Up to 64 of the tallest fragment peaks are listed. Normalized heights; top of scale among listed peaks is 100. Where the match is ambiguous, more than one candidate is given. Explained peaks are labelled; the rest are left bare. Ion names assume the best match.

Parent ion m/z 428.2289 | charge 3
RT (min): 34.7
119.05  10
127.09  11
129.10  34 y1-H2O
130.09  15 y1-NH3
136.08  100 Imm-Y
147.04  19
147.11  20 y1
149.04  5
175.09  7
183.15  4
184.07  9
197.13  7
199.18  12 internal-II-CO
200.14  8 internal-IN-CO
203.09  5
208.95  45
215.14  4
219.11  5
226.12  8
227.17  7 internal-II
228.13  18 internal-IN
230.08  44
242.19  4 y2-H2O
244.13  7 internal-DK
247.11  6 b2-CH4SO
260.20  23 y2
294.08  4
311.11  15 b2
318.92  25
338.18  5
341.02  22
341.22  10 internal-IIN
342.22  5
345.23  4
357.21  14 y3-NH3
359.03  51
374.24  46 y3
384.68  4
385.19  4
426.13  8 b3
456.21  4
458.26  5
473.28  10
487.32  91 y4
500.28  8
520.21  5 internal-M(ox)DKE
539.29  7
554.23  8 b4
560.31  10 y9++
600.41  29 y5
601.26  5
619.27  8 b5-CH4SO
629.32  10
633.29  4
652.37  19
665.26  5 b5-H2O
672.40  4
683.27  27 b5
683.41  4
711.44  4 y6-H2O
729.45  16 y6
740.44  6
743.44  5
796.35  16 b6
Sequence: YM(ox)DKEIINLK
Match confidence: 99%
Formula: C57H95N13O18S; Calculated monoisotopic mass: 1281.6639 Da; Intensity explained: 59%; Source protein: Coiled-coil domain-containing protein 60 (CCDC60, Q8IWA6); Position in protein: 41-50; Observed mass: 1281.665 Da

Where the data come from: Taxonomy: Homo sapiens. Proteolysis: trypsin. The spectra were recorded with HCD fragmentation.